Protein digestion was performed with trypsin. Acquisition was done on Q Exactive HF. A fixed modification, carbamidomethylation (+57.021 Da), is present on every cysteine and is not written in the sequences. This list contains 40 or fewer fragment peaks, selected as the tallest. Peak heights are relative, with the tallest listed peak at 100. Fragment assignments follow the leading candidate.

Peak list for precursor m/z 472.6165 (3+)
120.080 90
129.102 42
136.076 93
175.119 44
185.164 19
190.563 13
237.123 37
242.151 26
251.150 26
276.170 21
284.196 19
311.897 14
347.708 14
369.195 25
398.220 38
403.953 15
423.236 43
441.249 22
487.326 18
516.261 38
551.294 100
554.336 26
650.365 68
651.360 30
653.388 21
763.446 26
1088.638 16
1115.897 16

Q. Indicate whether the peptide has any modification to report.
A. The answer is no.

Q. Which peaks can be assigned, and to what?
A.
y1 +R: 175.119
y2 +T: 276.170
y3 +F: 423.236
y4 +Q: 551.294
y5 +V: 650.365
y6 +L: 763.446
b2 +LQ: 242.151
b4 +QA: 441.249
b5 +L: 554.336
int ALV: 284.196
imm(F): 120.080

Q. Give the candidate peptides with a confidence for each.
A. LQQALVLVQFTR, secure

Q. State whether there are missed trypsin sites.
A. It has none.

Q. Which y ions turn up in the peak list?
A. y1, y2, y3, y4, y5 and y6.

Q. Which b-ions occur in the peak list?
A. b2, b4 and b5.

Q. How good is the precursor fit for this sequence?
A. Error -1.4 ppm vs. calculated m/z 472.6172.